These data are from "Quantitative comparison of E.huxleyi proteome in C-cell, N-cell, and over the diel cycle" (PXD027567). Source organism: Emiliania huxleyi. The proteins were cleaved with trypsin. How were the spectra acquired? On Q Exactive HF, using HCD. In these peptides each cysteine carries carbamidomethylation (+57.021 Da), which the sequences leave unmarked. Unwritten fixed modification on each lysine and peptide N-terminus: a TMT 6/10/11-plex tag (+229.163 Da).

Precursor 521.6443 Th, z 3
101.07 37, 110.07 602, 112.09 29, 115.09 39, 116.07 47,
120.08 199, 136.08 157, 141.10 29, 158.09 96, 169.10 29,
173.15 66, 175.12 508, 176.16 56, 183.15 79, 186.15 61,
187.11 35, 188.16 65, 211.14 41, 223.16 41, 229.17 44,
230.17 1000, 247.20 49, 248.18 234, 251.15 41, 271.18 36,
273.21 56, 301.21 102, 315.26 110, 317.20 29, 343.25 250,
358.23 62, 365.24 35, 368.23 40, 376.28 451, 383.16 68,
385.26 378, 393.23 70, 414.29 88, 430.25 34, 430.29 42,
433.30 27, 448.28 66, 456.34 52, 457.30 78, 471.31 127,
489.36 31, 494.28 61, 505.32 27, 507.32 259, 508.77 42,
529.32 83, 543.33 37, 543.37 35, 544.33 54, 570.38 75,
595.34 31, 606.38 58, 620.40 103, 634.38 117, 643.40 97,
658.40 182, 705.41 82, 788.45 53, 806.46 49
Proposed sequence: IAGYATHLMK
Assignment confidence: 99%
Alternative assignments: none
Formula: C66[13C]8H121N15[15N]2O17S; Matched intensity: 48%; Cleavages seen: 9 of 9; Measured neutral mass: 1561.911 Da; Order not shown by the fragments: none
Labelled peaks: 376.28 (y1), 507.32 (y2), 620.40 (y3), 343.25 (b1), 414.29 (b2), 471.31 (b3), 634.38 (b4), 705.41 (b5), 806.46 (b6), 788.45 (b6-H2O), 315.26 (a1), 606.38 (a4), 110.07 (imm H), 136.08 (imm Y), 230.17 (cleaved tag)